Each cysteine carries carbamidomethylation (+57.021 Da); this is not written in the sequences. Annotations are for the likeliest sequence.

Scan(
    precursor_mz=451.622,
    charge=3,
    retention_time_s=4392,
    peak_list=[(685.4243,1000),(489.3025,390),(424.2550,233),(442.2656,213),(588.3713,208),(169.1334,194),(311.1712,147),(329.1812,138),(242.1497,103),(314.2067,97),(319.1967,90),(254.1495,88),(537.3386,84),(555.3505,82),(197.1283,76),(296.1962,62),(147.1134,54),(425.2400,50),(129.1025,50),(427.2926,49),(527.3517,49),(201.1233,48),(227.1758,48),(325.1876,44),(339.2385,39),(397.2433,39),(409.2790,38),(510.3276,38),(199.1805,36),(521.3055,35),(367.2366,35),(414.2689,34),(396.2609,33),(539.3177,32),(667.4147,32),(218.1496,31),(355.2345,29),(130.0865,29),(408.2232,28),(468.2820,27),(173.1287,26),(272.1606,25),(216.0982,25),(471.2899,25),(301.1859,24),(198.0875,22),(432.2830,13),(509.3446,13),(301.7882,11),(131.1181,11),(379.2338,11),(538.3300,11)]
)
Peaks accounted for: 129.1025 is y1-H2O, 130.0865 is y1-NH3, 147.1134 is y1, 169.1334 is int PV-CO, 197.1283 is int PV, 198.0875 is int QS-H2O, 199.1805 is int IL-CO, 201.1233 is y2-NH3, 216.0982 is int QS, 218.1496 is y2, 227.1758 is int IL, 242.1497 is b2, 254.1495 is int PVG, 272.1606 is int GLT, 296.1962 is int SIL-H2O, 301.1859 is a3, 311.1712 is b3-H2O, 314.2067 is int SIL, 319.1967 is y3, 329.1812 is b3, 367.2366 is int IPVG, 414.2689 is y4-H2O, 424.2550 is b4-H2O, 425.2400 is b4-NH3, 427.2926 is int SILI, 432.2830 is y4, 442.2656 is b4, 468.2820 is int PVGLT, 471.2899 is y5-H2O, 489.3025 is y5, 527.3517 is a5, 537.3386 is b5-H2O, 539.3177 is int PVGLTA, 555.3505 is b5, 588.3713 is y6, 667.4147 is y7-H2O, 685.4243 is y7
Peptide call: IQSILIPVGLTAK (0.99)
Modified residues: none | Chemical formula: C63H113N15O17 | Calculated mass: 1351.8439 Da | Explained intensity: 91% | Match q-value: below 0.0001 | Species: Sordaria macrospora | Precursor neutral mass: 1351.844 Da

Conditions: The origin of the sample is Sordaria macrospora. Conditions of this sample: strain: R19027 (wild type); genotype: wild type; genome: PRJNA391581; material: mycelium; time: 7 days; medium: BMM liquid medium; method: trypsin digestion, pH 8. The proteins had been digested by trypsin.